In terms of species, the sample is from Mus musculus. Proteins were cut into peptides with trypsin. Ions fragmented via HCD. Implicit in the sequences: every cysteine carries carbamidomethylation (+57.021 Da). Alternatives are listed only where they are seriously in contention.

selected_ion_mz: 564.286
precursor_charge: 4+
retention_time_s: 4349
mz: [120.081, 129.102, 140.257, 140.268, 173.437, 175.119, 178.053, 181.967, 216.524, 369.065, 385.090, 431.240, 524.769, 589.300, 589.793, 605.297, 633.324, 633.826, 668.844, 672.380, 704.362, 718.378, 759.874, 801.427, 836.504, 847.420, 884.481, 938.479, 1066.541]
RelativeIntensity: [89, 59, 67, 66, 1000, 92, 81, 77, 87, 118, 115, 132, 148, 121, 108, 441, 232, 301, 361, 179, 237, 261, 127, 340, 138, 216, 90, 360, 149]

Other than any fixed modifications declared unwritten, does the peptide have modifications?
None.

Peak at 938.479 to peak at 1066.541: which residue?
With a residue mass of 128.059, glutamine (Q) matches the gap of 128.062.

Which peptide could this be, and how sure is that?
KAEEFLEAAAQQHEQLQQR
Posterior probability: 0.99

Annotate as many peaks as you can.
175.119 -> y(1), 431.240 -> y(3), 672.380 -> y(5), 801.427 -> y(6), 938.479 -> y(7), 1066.541 -> y(8), 633.324 -> y(10)²⁺, 668.844 -> y(11)²⁺, 704.362 -> y(12)²⁺, 605.297 -> b(5), 718.378 -> b(6), 847.420 -> b(7), 524.769 -> y(8)-H2O²⁺, 589.300 -> y(9)-NH3²⁺, 759.874 -> y(13)-H2O²⁺, 120.081 -> imm. F, 633.826 -> y(10)²⁺ isotope

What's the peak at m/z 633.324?
The m/z 633.324 peak is y(10)²⁺, meaning the last 10 residues (AQQHEQLQQR), charge 2+.